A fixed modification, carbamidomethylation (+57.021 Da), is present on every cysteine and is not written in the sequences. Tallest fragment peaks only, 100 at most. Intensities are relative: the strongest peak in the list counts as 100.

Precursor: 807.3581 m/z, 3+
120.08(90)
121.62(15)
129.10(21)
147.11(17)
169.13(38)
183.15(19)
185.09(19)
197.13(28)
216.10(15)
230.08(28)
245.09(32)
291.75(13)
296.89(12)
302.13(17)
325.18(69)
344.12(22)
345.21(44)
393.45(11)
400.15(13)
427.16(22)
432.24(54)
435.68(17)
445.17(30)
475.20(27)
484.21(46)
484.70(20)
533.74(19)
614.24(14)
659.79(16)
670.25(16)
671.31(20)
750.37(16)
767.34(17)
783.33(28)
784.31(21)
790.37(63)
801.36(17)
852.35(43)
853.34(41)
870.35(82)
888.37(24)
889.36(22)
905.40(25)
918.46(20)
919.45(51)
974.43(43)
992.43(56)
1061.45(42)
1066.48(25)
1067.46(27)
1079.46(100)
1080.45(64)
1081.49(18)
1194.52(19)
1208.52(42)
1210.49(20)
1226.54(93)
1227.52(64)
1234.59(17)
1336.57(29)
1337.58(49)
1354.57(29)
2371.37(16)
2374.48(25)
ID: NDNTPSTAS(-h2o)PVQFSSDGWDSPTK [0.45]; or NDNTPST(-h2o)ASPVQFSSDGWDSPTK [0.25]; or NDNTPS(-h2o)TASPVQFSSDGWDSPTK [0.15]
These differ only in where the modification sits.
From protein: Guanyl-specific ribonuclease pgl-3 (pgl-3, G5EBV6)
Taxon: Caenorhabditis elegans
Assigned peaks, taking the likeliest candidate:
imm F: 120.08
y1-H2O: 129.10
y1: 147.11
PV-CO internal: 169.13
PS internal: 185.09
PV internal: 197.13
NT internal: 216.10
b2: 230.08
b3: 344.12
y3: 345.21
b4-H2O: 427.16
y4: 432.24
b4: 445.17
y14-NH3++: 767.34
b8-H2O: 783.33
b8-NH3: 784.31
y7: 790.37
precursor-H2O+++: 801.36
b9-H2O: 852.35
b9-NH3: 853.34
b9: 870.35
y8-NH3: 888.37
y8: 905.40
y9-H2O: 974.43
y9: 992.43
y10-H2O: 1061.45
b11: 1066.48
y10: 1079.46
y11-H2O: 1208.52
y11: 1226.54
y12-H2O: 1336.57
y12-NH3: 1337.58

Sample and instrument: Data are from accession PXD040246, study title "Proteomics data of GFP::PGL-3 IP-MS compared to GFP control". The sample was prepared from Caenorhabditis elegans. Experimental condition: material: embryos; treatment: heat stress (26 °C); extract: GFP-Trap immunoprecipitation. Enzyme: trypsin. Peptides were fragmented with HCD and the spectra were recorded on Orbitrap Exploris 480.